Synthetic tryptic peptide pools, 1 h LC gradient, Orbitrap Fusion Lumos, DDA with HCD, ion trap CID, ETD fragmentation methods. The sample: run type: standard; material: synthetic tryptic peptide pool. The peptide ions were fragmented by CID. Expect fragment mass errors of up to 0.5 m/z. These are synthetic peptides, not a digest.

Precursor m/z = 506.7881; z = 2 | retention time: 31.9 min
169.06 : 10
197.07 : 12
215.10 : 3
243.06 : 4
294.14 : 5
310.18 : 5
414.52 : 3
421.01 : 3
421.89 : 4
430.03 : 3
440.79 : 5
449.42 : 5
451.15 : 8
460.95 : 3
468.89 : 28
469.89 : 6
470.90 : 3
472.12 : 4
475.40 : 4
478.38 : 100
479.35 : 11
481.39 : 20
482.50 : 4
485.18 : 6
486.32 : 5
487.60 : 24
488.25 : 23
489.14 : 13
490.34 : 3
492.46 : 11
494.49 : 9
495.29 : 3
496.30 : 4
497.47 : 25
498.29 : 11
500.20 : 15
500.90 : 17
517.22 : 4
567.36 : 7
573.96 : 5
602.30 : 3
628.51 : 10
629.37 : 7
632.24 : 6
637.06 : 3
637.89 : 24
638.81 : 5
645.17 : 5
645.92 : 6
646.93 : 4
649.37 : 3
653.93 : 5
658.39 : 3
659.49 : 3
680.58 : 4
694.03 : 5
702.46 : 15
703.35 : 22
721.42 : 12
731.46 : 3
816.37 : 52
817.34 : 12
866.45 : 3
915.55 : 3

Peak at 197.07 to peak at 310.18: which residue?
Peak-to-peak difference 113.11; matches leucine or isoleucine (L/I), residue mass 113.08.

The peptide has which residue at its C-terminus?
Lysine [K].

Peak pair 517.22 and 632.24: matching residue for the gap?
The gap equals 115.02 and corresponds to aspartate (D), which has a residue mass of 115.03.

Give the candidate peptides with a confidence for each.
PVLADVVGDK
Certainty: 99%
Lower-ranked matches: none

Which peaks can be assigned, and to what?
y(5) (517.22), y(6) (632.24), y(7) (703.35), y(8) (816.37), y(9) (915.55), b(2) (197.07), b(3) (310.18), b(5) (496.30), b(9) (866.45), y(5)-NH3 (500.20), b(5)-H2O (478.38), a(2) (169.06), b(5)-H2O iso1 (479.35), y(8) iso1 (817.34)